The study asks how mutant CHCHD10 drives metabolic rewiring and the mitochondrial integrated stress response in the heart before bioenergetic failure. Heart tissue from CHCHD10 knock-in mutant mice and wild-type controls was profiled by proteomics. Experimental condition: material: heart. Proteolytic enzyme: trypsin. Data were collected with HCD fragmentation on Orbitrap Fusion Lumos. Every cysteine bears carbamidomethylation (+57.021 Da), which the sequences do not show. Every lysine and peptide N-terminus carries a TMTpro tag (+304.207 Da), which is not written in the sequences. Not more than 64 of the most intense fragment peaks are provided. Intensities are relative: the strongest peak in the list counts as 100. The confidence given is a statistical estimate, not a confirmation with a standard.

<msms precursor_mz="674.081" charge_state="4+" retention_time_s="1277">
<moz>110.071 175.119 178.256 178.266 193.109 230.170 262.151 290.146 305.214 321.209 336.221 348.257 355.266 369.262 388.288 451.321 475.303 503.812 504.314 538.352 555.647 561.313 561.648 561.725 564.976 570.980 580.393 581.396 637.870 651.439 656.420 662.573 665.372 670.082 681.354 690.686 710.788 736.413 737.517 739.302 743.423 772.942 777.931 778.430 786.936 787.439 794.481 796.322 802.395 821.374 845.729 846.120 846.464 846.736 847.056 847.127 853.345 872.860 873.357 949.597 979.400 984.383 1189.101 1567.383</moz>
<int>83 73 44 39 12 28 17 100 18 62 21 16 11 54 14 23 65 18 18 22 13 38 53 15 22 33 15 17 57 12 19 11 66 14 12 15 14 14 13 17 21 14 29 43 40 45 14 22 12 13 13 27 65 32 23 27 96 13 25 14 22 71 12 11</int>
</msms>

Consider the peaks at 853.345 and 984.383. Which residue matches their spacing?
Observed 131.038, residue mass 131.040, matched to methionine (M).

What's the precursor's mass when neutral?
First m/z − 1.00728, then × 4: 2692.295 Da.

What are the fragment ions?
m/z 175.119: y1 +R
m/z 290.146: y2 +D
m/z 739.302: y6
m/z 796.322: y7 +G
m/z 853.345: y8 +G
m/z 984.383: y9 +M
m/z 872.860: y19²⁺
m/z 737.517: b1 +K
m/z 369.262: b1²⁺
m/z 949.597: b3 +PD
m/z 475.303: b3²⁺
m/z 503.812: b4²⁺ +G
m/z 637.870: b8²⁺
m/z 743.423: b11²⁺ +PGG
m/z 786.936: b12²⁺ +S
m/z 777.931: b12-H2O²⁺
m/z 778.430: b12-NH3²⁺
m/z 846.464: b13-H2O²⁺
m/z 110.071: imm. H
m/z 305.214: intact tag
m/z 504.314: b4²⁺ isotope
m/z 787.439: b12²⁺ isotope
m/z 873.357: y19²⁺ isotope

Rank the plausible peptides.
1) KPDGPGGGPGGSHMGGNYGDDR, 99%

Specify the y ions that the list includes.
y1, y2, y6, y7, y8, y9 and y19.

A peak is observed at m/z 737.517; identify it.
The ion observed at m/z 737.517 is b1. It represents the first residue (K), charge 1+.

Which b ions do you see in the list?
b1, b3, b4, b8, b11 and b12.

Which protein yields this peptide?
RNA-binding protein FUS (Fus, P56959), residues 444 to 465 (other genes whose proteins hold it: 2).